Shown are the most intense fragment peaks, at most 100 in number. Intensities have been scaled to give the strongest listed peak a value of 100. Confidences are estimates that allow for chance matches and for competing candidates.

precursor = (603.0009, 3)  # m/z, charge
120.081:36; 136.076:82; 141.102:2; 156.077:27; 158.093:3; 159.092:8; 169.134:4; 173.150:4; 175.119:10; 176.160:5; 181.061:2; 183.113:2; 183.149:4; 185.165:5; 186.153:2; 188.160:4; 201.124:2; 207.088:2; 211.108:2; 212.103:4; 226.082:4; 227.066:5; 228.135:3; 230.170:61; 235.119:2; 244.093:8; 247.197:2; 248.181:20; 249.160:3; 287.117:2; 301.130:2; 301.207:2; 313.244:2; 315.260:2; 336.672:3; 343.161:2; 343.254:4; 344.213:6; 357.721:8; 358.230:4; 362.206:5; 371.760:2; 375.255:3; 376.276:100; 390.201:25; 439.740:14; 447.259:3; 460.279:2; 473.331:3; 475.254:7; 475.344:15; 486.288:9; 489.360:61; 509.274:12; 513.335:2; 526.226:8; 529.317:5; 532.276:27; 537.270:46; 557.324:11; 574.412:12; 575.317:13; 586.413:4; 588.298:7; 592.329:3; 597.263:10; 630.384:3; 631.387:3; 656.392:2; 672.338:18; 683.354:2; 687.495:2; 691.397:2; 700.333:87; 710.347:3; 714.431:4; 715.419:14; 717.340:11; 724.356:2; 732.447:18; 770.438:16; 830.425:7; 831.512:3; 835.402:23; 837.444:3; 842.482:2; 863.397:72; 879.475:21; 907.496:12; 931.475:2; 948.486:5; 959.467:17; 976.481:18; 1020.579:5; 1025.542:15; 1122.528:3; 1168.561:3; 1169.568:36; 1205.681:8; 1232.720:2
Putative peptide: [+229.1629]-C[+57.0215]FYYLVQDLK[+229.1629]
Probability correct: 0.99
Modifications: a TMT 6/10/11-plex tag on the N-terminus, carbamidomethylation on C1 and a TMT 6/10/11-plex tag on K10
Molecular formula: C80[13C]8H133N15[15N]2O21S
Calculated mass: 1805.9792 Da
Error: +0.9 ppm
Intensity explained: 59%
Backbone bonds with an ion: 8 of 9
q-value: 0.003
Measured neutral mass: 1805.981 Da
Fragment assignments: {"376.276": "y1", "700.333": "b3", "136.076": "Y immonium", "863.397": "b4", "230.170": "tag ion", "489.360": "y2", "537.270": "b2", "120.081": "F immonium", "390.201": "b1", "835.402": "a4", "732.447": "y4", "672.338": "a3", "976.481": "b5", "715.419": "y4-17", "509.274": "a2", "357.721": "y4-18(2+)", "244.093": "internal-QD", "362.206": "a1", "948.486": "a5", "714.431": "y4-18", "831.512": "y5", "228.135": "internal-VQ", "343.161": "internal-VQD"}

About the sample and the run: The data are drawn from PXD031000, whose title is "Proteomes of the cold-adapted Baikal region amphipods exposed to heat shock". Protease used: trypsin. Spectra were acquired on Q Exactive. Where isotope peaks gave a fragment's charge, it was converted to its singly charged m/z.